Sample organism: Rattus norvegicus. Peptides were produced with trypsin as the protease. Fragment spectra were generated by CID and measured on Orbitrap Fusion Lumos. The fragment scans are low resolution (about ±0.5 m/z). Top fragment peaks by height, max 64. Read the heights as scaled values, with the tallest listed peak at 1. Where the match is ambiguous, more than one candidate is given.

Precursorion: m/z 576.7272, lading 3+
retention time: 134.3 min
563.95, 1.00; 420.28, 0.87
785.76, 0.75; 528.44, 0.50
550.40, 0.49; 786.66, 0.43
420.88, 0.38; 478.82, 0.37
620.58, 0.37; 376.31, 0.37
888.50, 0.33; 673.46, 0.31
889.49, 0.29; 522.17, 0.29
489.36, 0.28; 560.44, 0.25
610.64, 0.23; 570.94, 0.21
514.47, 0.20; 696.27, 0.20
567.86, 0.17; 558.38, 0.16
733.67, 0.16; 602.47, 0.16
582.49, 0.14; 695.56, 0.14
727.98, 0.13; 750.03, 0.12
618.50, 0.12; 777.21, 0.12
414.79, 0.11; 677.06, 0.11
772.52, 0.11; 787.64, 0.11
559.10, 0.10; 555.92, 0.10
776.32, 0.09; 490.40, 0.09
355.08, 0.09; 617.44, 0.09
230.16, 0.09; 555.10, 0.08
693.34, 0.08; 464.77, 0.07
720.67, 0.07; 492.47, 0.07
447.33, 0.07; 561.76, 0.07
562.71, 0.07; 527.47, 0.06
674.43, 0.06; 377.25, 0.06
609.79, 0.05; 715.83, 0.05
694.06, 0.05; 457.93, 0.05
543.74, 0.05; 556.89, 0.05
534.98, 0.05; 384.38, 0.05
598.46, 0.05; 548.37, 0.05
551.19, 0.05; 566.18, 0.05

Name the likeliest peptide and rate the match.
(+229.16)-LK(+229.16)QQVALLK(+229.16) 98%

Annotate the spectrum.
- y1, 376.31
- y1 isotope, 377.25
- b3 2+, 414.79
- b4 2+, 478.82
- y2, 489.36
- y2 isotope, 490.40
- b5 2+, 528.44
- b6-H2O 2+, 555.10
- b6 2+, 563.95
- precursor-H2O 3+, 570.94
- y3, 602.47
- b7 2+, 620.58
- y4, 673.46
- y4 isotope, 674.43
- b8 2+, 677.06
- y8 2+, 693.34
- y5, 772.52

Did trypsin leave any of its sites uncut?
1, located after K2.

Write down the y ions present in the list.
y1, y2, y3, y4, y5 and y8.

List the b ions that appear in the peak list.
b3, b4, b5, b6, b7 and b8.

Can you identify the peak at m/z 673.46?
For m/z 673.46, the assignment is y4: the last 4 residues (ALLK), charge 1+.